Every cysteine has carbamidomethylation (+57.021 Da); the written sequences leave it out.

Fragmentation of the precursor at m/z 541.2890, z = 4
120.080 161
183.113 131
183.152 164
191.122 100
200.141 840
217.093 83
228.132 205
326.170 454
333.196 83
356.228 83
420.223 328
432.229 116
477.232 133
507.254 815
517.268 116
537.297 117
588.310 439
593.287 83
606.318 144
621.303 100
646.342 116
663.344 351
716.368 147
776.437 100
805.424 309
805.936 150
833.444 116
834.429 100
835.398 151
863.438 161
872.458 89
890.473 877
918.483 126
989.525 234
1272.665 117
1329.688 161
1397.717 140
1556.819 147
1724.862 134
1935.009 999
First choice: NLPLDPNKGSHVGGLGVSSASR (prob. 99%)
Modifications: none | Formula: C91H152N30O31 | Calculated mass: 2161.1240 Da | Precursor error: +1.3 ppm | Backbone bonds with an ion: 11 of 21 | Neutral mass: 2161.127 Da
Ion assignments: {"a2": 200.141, "b2": 228.132, "int(PLD)": 326.170, "y4": 420.223, "y5": 507.254, "y6-18": 588.310, "y6": 606.318, "y7": 663.344, "y8": 776.437, "y17(2+)": 805.424, "y9": 833.444, "b18-17(2+)": 863.438, "y10-18": 872.458, "y10": 890.473, "y11": 989.525, "b12": 1272.665, "b13": 1329.688, "b16": 1556.819, "y18": 1724.862, "y20": 1935.009}

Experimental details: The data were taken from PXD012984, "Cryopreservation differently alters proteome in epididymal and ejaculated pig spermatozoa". The origin of the sample is Sus scrofa domesticus. Experimental condition: material: spermatozoa. Proteins were subjected to digestion with trypsin. Note that the instrument was TripleTOF 5600.